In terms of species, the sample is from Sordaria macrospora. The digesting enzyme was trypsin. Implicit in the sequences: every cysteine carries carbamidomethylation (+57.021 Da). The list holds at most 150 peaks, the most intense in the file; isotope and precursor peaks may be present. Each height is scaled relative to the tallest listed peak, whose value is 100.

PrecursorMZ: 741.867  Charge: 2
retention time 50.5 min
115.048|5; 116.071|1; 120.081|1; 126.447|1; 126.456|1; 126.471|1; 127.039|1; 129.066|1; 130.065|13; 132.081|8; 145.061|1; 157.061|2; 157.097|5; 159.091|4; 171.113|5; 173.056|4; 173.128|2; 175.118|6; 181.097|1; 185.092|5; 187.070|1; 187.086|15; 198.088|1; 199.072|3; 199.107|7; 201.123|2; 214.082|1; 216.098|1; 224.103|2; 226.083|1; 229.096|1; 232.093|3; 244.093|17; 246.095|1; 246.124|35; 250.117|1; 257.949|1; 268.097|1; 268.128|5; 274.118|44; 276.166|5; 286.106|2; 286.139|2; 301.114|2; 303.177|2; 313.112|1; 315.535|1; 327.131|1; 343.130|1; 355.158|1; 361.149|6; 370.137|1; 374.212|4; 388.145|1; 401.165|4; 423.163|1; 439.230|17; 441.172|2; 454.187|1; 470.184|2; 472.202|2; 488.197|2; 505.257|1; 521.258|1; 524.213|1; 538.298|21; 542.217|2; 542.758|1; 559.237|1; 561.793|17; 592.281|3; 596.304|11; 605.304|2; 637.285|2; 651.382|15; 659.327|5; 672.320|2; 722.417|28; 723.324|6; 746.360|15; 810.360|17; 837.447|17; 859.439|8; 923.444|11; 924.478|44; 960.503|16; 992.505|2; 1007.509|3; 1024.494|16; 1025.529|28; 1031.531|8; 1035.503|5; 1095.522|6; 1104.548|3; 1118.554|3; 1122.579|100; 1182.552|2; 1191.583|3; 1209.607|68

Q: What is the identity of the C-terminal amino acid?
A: R = arginine.

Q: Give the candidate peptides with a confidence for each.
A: SWSPTSDAIVYTR
Confidence: 0.99

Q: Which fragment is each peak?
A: 157.097: internal SP-CO, 159.091: imm(W), 171.113: internal PT-CO, 175.118: y1, 181.097: internal PT-H2O, 185.092: internal SP, 187.070: internal DA, 199.107: internal PT, 246.124: a2, 268.128: internal SPT-H2O, 274.118: b2, 276.166: y2, 286.139: internal SPT, 361.149: b3, 401.165: internal PTSD, 439.230: y3, 472.202: internal PTSDA, 538.298: y4, 561.793: y10++, 596.304: y11-H2O++, 605.304: y11++, 651.382: y5, 722.417: y6, 837.447: y7, 924.478: y8, 1007.509: y9-H2O, 1025.529: y9, 1122.579: y10, 1209.607: y11